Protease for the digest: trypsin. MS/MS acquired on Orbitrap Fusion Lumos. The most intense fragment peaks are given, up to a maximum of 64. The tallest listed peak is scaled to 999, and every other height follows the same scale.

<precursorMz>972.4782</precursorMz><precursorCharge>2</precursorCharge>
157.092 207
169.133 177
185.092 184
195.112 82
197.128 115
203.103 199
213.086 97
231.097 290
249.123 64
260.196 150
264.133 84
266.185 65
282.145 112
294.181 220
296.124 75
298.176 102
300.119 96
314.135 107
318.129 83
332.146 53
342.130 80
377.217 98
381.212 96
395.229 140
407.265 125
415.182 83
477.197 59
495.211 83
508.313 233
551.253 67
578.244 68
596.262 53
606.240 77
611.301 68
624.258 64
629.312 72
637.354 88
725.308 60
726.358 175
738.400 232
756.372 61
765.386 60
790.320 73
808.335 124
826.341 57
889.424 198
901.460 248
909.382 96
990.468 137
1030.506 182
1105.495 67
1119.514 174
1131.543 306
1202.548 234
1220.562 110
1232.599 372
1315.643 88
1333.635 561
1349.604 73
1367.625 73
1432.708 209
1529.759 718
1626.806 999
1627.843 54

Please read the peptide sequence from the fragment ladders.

Given a precursor m/z of 972.4782 and a charge of 2+, the neutral mass equals 1942.942 Da.

y series, C-terminal end first, starting from the mass of water plus a proton (19.018):
y2 260.196: +241.178 = a gap consistent with K + L/I
y3 407.265: +147.069 = F
y4 508.313: +101.048 = T
y5 637.354: +129.041 = E
y6 738.400: +101.046 = T
y7 901.460: +163.060 = Y
y8 1030.506: +129.046 = E
y9 1131.543: +101.037 = T
y10 1232.599: +101.056 = T
y11 1333.635: +101.036 = T
y12 1432.708: +99.073 = V
y13 1529.759: +97.051 = P
y14 1626.806: +97.047 = P
MH+ exceeds the last y ion by 317.14, corresponding to an unread stretch

Start at 1.007 (a proton) and follow the b series from the N-terminus:
b2 231.097: +230.090 = a gap consistent with E + T, or M + V
b3 318.129: +87.032 = S
b4 415.182: +97.053 = P
b6 611.301: +196.119 = a gap consistent with P + V

Sequence with mass gaps: [gap 230.090]SPPVTTTEYTETF[gap 241.178].

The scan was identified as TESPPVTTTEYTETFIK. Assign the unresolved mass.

Gap 230.090 -> TE (230.090)
Gap 241.178 -> IK (241.179)
The whole peptide comes to 1942.941 Da, against 1942.942 measured.

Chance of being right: 0.99
Assigned peaks: internal PV-28 169.133; internal SP 185.092; internal PP 195.112; internal PV 197.128; a2 203.103; b2-18 213.086; b2 231.097; internal TF 249.123; y2 260.196; internal SPP-18 264.133; internal SPP 282.145; internal PPV 294.181; internal ESP-18 296.124; internal PVT 298.176; b3-18 300.119; internal ESP 314.135; b3 318.129; internal TTE 332.146; internal SPPV 381.212; internal PPVT 395.229; y3 407.265; b4 415.182; y4 508.313; b6 611.301; internal PVTTTE 629.312; y5 637.354; y6 738.400; y13-18^2 756.372; y13^2 765.386; y7 901.460; y8 1030.506; y9 1131.543; y10 1232.599; y11-18 1315.643; y11 1333.635; y12 1432.708; y13 1529.759; y14 1626.806